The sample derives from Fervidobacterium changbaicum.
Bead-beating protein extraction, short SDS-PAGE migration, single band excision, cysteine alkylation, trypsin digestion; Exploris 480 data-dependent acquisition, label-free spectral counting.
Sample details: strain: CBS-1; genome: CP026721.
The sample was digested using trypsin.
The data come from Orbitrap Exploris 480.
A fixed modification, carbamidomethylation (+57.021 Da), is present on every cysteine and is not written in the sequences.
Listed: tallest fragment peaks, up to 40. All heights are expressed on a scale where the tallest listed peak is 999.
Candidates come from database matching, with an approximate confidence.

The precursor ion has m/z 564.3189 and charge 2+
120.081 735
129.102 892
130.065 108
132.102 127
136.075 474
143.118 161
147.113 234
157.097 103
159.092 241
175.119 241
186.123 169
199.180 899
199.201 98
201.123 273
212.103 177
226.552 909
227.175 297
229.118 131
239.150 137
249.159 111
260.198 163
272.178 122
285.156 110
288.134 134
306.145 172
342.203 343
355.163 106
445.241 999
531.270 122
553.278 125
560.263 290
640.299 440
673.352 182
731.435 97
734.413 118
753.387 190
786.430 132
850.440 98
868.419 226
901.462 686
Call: LIDIIDPNSK (very strong, 99%)
Modified residues: none; Molecular formula: C50H86N12O17; Calculated monoisotopic mass: 1126.6234 Da; Precursor error: -0.1 ppm; Protein match: Small ribosomal subunit protein uS10 (rpsJ, A0ABX5QRJ5); Residues: 73-82; Taxon: Fervidobacterium changbaicum; Order not shown by the fragments: P7-S9
Explained peaks: 445.241: y4, 199.180: a2, 129.102: y1-H2O, 901.462: y8, 342.203: b3, 227.175: b2, 560.263: y5, 147.113: y1, 673.352: y6, 786.430: y7